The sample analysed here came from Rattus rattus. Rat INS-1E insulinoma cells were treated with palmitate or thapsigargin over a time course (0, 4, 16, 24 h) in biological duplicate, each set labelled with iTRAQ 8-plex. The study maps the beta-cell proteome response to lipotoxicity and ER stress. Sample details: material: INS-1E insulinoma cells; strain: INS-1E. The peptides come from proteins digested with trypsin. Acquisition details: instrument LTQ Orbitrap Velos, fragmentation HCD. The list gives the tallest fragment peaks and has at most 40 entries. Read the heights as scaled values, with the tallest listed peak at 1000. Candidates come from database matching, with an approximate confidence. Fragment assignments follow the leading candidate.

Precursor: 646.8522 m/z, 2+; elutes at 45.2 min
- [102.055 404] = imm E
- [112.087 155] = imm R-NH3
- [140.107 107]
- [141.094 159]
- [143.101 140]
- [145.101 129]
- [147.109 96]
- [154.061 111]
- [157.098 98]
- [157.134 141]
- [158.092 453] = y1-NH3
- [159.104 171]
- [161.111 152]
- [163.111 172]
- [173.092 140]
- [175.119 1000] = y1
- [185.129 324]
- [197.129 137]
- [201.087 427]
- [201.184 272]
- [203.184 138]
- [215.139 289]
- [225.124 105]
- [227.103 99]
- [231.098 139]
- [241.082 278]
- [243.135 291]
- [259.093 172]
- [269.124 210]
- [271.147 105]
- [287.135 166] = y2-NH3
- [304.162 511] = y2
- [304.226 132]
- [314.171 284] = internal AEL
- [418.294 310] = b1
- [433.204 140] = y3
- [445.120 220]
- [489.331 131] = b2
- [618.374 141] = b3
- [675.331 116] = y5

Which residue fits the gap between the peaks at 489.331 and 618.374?
That is a gap of 129.043, so it matches glutamate (E) (residue mass 129.043).

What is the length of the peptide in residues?
Residues: 8.

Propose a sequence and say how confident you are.
(itraq8)-IAELEEER (near certain, 99%)

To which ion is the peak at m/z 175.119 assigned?
m/z 175.119 is labelled y1, which refers to the last residue (R), charge 1+.

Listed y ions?
y1, y2, y3 and y5.

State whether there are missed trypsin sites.
Missed sites: 0.